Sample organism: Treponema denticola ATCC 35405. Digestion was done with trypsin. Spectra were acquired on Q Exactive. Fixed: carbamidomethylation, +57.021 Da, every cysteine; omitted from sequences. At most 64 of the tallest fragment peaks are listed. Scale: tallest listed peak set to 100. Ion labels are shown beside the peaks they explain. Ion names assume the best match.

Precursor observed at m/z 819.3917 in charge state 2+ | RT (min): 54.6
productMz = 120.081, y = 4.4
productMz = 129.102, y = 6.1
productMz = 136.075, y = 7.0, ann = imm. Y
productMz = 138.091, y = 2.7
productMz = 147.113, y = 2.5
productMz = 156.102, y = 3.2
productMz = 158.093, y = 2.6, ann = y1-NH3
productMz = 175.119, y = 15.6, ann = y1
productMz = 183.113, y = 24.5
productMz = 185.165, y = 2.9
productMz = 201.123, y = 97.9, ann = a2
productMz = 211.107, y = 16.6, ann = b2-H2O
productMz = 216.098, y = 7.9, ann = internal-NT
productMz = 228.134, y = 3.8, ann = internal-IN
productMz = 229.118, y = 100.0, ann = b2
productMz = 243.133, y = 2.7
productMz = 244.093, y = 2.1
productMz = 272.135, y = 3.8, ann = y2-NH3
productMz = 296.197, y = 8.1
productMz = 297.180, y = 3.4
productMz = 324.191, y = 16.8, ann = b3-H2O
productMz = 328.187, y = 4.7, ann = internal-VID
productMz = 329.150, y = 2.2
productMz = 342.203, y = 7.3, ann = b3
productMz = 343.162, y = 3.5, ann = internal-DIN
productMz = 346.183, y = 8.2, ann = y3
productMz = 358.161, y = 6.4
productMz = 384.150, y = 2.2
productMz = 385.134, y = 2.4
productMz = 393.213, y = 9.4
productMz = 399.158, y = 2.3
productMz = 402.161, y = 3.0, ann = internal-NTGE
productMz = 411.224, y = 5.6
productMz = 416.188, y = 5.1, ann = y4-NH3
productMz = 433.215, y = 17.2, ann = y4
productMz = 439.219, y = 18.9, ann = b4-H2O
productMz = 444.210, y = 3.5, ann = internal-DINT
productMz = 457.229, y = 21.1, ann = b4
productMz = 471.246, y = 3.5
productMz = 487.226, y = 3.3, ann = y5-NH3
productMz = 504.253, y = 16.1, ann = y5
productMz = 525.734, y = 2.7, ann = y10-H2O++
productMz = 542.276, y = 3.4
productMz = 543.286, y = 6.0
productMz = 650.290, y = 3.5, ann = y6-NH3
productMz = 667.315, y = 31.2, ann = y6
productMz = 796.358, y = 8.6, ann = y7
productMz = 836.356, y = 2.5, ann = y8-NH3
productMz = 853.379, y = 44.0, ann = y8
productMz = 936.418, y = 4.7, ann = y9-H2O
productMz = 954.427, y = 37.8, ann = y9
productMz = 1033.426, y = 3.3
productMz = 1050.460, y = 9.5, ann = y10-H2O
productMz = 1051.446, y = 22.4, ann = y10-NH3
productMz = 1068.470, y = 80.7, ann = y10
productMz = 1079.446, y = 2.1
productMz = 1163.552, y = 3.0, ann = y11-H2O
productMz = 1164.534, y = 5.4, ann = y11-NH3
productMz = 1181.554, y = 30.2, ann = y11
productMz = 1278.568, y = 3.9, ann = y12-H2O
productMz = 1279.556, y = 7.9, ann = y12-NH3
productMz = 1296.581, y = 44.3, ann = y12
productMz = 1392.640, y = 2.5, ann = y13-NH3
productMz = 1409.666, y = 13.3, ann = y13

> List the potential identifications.
EVIDINTGEYASGNR
P(correct): 0.99
Not ruled out: n/a

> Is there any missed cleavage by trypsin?
There are none.

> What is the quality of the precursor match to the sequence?
Theory gives m/z 819.3919; the error is then -0.3 ppm.

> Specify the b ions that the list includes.
b2, b3 and b4.

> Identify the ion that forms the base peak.
The signal at m/z 229.118 corresponds to b2, namely the first 2 residues (EV), charge 1+.